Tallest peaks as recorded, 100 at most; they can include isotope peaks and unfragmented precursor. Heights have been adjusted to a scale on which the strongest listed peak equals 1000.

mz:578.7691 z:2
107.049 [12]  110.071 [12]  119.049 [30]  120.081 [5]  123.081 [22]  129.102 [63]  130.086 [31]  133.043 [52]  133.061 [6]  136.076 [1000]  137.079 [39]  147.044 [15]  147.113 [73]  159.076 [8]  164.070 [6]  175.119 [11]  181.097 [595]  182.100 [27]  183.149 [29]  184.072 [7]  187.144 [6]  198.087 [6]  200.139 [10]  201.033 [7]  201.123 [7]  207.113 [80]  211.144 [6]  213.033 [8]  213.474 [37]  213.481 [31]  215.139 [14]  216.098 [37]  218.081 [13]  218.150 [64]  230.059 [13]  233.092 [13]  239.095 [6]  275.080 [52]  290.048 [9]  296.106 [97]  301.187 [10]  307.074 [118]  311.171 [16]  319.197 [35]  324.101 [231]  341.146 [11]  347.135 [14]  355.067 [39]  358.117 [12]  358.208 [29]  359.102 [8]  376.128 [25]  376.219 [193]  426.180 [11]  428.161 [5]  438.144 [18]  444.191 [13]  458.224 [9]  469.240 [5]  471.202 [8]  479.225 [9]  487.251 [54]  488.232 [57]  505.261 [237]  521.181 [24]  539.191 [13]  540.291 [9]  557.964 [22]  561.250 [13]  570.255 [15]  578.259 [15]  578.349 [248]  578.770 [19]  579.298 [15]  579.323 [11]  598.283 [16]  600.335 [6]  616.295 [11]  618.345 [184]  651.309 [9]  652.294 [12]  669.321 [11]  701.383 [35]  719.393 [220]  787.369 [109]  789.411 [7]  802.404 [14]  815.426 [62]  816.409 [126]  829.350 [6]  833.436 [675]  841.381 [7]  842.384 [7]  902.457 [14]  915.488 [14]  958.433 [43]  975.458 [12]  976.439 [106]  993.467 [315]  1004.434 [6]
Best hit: YC(+57.02)NTIEGTAK [confident]
PTMs: carbamidomethylation on C2 | Error: +0.5 ppm | Matched intensity: 70% | Bond coverage: 9 of 9 | Protein match: Dynamin-1-like protein (DNM1L, O00429) | Location: 344-353 | Protein's organism: Homo sapiens | Precursor neutral mass: 1155.524 Da | Specificity: one end was not made by the enzyme
Peak labels:
  147.113 y1
  218.150 y2
  319.197 y3
  376.219 y4
  505.261 y5
  618.345 y6
  719.393 y7
  833.436 y8
  993.467 y9
  324.101 b2
  438.144 b3
  539.191 b4
  129.102 y1-H2O
  130.086 y1-NH3
  200.139 y2-H2O
  201.123 y2-NH3
  301.187 y3-H2O
  358.208 y4-H2O
  487.251 y5-H2O
  488.232 y5-NH3
  600.335 y6-H2O
  701.383 y7-H2O
  815.426 y8-H2O
  816.409 y8-NH3
  975.458 y9-H2O
  976.439 y9-NH3
  521.181 b4-H2O
  296.106 a2
  570.255 p-NH3++
  578.770 p++
  159.076 internal GT
  187.144 internal TI-CO
  198.087 internal NT-H2O
  215.139 internal TI
  216.098 internal NT
  275.080 internal C(+57.02)N
  358.117 internal C(+57.02)NT-H2O
  376.128 internal C(+57.02)NT
  458.224 internal NTIE
  133.043 immonium C(cam)
  136.076 immonium Y
  137.079 immonium Y 13C

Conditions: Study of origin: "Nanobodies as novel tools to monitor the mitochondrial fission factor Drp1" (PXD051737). The sample analysed here came from Homo sapiens. Conditions of this sample: strain: U2OS; material: cell lysate pull-down (bound fraction); extract: nanotrap immunoprecipitation. The proteins were cleaved with trypsin. Spectra were acquired on Q Exactive HF. Note that fragments of known charge are reported as if singly charged.